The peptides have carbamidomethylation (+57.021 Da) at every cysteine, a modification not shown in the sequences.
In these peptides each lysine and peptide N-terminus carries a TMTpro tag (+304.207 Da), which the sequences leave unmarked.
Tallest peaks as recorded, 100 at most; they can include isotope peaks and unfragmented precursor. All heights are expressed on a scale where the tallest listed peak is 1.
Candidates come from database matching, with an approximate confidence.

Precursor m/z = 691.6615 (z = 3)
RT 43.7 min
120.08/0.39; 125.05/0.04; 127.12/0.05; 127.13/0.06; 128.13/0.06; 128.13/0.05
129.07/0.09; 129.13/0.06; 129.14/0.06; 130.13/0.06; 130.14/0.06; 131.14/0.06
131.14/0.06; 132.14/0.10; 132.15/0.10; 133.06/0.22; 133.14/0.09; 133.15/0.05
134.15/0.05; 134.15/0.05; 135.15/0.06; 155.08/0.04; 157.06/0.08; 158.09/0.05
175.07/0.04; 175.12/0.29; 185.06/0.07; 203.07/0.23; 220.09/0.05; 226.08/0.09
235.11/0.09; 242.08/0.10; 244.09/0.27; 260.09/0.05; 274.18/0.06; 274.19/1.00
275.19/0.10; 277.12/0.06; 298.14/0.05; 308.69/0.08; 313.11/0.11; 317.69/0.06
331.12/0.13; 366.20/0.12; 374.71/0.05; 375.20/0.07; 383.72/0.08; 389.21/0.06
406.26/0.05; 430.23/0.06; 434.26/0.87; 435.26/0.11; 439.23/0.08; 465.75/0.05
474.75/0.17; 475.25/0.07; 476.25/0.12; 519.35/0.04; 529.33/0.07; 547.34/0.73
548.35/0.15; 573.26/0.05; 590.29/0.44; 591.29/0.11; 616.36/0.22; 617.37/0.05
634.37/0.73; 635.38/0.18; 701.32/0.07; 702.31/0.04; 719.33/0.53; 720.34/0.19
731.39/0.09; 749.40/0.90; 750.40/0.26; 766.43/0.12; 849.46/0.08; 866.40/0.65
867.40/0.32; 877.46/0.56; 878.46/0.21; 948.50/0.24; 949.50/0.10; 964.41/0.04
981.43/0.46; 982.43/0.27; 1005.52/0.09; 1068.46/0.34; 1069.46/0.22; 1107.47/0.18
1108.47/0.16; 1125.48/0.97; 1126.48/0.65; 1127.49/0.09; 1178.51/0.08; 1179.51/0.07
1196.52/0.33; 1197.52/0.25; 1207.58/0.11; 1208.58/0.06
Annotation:
y1 175.12
y2 274.19
y3 389.21
y4 476.25
y5 590.29
y6 719.33
y7 866.40
y8 981.43
y9 1068.46
y10 1125.48
y11 1196.52
b1 434.26
b2 547.34
b3 634.37
b4 749.40
b5 877.46
b6 948.50
b7 1005.52
b9 1207.58
y1-NH3 158.09
y5-NH3 573.26
y6-H2O 701.32
y6-NH3 702.31
y8-NH3 964.41
y10-H2O 1107.47
y11-H2O 1178.51
b2-H2O 529.33
b3-H2O 616.36
b4-H2O 731.39
a1 406.26
a2 519.35
a5 849.46
internal AG 129.07
internal SD-CO 175.07
internal SD-H2O 185.06
internal SD 203.07
internal GSD-H2O 242.08
internal DQ 244.09
internal GSD 260.09
internal FE 277.12
internal SDQ-H2O 313.11
internal SDQ 331.12
imm F 120.08
tag reporter 127.12
tag reporter 127.13
tag reporter 128.13
tag reporter 128.13
tag reporter 129.13
tag reporter 129.14
tag reporter 130.13
tag reporter 130.14
tag reporter 131.14
tag reporter 131.14
tag reporter 132.14
tag reporter 132.15
tag reporter 133.14
tag reporter 133.15
tag reporter 134.15
tag reporter 134.15
tag reporter 135.15
y2 isotope 275.19
b1 isotope 435.26
b2 isotope 548.35
y5 isotope 591.29
b3-H2O isotope 617.37
b3 isotope 635.38
y6 isotope 720.34
b4 isotope 750.40
y7 isotope 867.40
b5 isotope 878.46
b6 isotope 949.50
y8 isotope 982.43
y9 isotope 1069.46
y10-H2O isotope 1108.47
y10 isotope 1126.48
y10 2nd isotope 1127.49
y11-H2O isotope 1179.51
y11 isotope 1197.52
b9 isotope 1208.58
Ranking:
* ELSDQAGSDFENSDVR [high, 99%]
Mass error: +0.4 ppm
Intensity explained: 91%
Bonds covered: 15 of 15
Source protein: Heat shock 70 kDa protein 12A (Hspa12a, Q8K0U4)
Location: 183-198
Taxon: Mus musculus
Precursor neutral mass: 2071.963 Da

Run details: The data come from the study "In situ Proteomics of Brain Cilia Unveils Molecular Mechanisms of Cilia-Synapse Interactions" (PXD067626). The material is from Mus musculus. Sample details: extract: streptavidin-enriched biotinylated proteins; fraction: fraction 1. Enzyme used for proteolysis: trypsin. The fragmentation method was HCD.